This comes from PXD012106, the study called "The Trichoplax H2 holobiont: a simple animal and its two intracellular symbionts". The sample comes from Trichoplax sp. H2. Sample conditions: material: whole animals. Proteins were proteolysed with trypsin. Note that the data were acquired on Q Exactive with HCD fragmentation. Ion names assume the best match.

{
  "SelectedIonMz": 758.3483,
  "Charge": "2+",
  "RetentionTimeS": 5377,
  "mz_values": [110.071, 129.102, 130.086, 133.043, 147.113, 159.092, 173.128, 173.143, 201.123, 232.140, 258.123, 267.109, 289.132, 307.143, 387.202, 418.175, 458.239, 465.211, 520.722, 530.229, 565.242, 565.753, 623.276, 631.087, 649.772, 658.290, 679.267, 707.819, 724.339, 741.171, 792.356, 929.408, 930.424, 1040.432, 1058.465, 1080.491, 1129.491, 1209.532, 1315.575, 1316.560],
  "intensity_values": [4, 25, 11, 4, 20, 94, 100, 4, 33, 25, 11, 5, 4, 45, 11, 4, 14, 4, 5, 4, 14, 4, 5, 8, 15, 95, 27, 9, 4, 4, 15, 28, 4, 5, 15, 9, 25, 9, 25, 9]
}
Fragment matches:
110.071	immonium H
129.102	y1-H2O
130.086	y1-NH3
133.043	immonium C(cam)
147.113	y1
159.092	immonium W
173.128	a2
201.123	b2
258.123	int WA
267.109	int EH
289.132	y2-H2O
307.143	y2
387.202	b3
418.175	y3-H2O
458.239	b4
465.211	y7^2
520.722	y8-H2O^2
565.242	y9^2
649.772	y10-NH3^2
658.290	y10^2
679.267	y5
707.819	y11^2
724.339	b6
792.356	y6
929.408	y7
1040.432	y8-H2O
1058.465	y8
1129.491	y9
1315.575	y10
Sequences that fit:
1. TVWAEHLNEEC(+57.02)K - 0.99
Modifications: carbamidomethylation on C11
Mass error: -0.2 ppm
Intensity explained: 89%
From protein: 60S ribosomal protein L3 (TRIADDRAFT_63703, B3RMI6)
Protein positions: 110-121
Order not fixed by the main ion series: N8-E10